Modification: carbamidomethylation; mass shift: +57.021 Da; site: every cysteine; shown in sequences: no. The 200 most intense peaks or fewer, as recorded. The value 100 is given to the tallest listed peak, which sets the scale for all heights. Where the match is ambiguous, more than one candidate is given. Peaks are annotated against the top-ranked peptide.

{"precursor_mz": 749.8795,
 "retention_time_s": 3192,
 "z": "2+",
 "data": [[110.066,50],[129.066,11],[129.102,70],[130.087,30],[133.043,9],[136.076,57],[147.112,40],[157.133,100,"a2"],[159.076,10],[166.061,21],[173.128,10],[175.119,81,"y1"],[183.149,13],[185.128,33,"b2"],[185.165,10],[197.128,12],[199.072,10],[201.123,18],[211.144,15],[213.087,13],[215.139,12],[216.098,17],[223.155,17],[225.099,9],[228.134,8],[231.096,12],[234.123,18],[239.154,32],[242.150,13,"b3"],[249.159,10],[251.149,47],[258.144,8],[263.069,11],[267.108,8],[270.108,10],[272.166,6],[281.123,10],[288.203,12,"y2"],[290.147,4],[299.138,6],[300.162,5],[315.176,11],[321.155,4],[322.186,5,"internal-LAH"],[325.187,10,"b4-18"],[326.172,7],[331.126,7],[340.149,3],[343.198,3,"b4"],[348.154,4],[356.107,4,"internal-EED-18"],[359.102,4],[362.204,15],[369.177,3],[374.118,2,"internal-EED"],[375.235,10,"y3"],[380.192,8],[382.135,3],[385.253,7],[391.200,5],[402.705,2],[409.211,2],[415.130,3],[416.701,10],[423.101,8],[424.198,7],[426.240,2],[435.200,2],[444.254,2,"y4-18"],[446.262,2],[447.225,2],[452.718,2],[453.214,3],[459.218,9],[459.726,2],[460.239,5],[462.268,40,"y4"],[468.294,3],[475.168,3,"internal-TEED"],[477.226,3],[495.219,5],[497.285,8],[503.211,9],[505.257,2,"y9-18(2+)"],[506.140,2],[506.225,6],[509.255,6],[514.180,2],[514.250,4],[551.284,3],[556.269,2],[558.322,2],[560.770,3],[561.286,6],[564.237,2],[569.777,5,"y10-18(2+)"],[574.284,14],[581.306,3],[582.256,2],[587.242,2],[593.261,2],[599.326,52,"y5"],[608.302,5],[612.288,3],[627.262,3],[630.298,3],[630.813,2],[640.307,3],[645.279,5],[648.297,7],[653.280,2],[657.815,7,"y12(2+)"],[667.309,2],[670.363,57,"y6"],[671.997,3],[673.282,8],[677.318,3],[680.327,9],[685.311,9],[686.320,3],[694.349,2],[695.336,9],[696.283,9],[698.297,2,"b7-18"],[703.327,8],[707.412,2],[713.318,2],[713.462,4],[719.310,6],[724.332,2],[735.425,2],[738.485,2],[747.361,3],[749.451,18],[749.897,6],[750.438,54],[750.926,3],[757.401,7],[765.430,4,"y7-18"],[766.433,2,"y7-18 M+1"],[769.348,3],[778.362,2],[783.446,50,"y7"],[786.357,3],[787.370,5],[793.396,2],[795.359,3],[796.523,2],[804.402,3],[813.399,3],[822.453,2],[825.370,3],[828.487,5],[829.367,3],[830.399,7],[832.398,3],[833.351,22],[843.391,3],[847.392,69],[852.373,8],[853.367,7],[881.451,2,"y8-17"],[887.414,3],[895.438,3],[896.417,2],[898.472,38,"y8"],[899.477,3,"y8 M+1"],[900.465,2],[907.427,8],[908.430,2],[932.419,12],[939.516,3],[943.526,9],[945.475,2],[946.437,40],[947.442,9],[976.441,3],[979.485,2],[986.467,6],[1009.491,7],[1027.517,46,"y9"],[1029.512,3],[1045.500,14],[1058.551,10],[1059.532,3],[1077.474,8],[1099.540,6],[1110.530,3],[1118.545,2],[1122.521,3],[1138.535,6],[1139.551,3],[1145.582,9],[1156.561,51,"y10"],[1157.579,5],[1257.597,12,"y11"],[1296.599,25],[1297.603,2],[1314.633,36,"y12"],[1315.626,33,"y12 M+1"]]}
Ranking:
#1 AIGTEEDLAHSSIR (confidence 0.99)
Chemical formula: C62H103N19O24
Precursor mass error: +1.4 ppm
Backbone bonds with an ion: 12 of 13
Source protein: cysteine desulfurase (G4LZ70)
Taxon: Schistosoma mansoni
Order taken from the database: A1-I2

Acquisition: The origin of the sample is Schistosoma mansoni. Recorded for this sample: material: male head; time: adult, 45 days after mouse infection; sex: male. The proteins were cleaved with trypsin.